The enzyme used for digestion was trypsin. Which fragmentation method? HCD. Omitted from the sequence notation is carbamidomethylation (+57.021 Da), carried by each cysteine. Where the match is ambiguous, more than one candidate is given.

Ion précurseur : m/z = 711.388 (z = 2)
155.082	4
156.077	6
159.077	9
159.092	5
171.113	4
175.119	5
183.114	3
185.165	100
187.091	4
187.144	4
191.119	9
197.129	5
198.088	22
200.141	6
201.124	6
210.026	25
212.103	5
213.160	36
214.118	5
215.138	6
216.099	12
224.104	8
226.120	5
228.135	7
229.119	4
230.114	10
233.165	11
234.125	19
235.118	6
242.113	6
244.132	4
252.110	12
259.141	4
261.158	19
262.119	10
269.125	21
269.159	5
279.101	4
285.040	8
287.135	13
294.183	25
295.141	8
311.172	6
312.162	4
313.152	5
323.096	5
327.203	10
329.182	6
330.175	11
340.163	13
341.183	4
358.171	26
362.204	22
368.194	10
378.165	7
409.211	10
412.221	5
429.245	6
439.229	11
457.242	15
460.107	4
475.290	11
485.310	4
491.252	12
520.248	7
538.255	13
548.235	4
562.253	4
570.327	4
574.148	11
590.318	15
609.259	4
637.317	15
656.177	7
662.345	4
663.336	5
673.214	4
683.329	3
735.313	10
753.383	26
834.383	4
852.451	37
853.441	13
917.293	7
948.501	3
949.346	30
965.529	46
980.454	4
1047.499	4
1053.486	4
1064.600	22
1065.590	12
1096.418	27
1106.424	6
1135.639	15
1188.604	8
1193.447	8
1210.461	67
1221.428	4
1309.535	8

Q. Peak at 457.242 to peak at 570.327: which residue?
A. The distance between the peaks is 113.085, which fits the residue mass of leucine or isoleucine (L/I), 113.084.

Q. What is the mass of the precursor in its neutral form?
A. Take the m/z, subtract 1.00728, multiply what remains by 2, and you get 1420.761 Da.

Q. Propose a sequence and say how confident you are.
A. GASAAVIVYDITNK [firm, 99%]

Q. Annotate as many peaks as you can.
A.
m/z 198.088: b3-H2O
m/z 212.103: int ASA-H2O
m/z 216.099: b3
m/z 230.114: int ASA
m/z 244.132: y2-NH3
m/z 259.141: a4
m/z 261.158: y2
m/z 269.125: b4-H2O
m/z 287.135: b4
m/z 311.172: int ITN-H2O
m/z 329.182: int ITN
m/z 340.163: b5-H2O
m/z 358.171: b5
m/z 362.204: y3
m/z 378.165: int VYD
m/z 429.245: a6
m/z 439.229: b6-H2O
m/z 457.242: b6
m/z 475.290: y4
m/z 491.252: int IVYD
m/z 570.327: b7
m/z 590.318: y5
m/z 753.383: y6
m/z 852.451: y7
m/z 948.501: y8-NH3
m/z 965.529: y8
m/z 1064.600: y9
m/z 1135.639: y10

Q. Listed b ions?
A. b3, b4, b5, b6 and b7.

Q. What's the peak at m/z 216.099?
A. m/z 216.099 is identified as b3, representing the first 3 residues (GAS), charge 1+.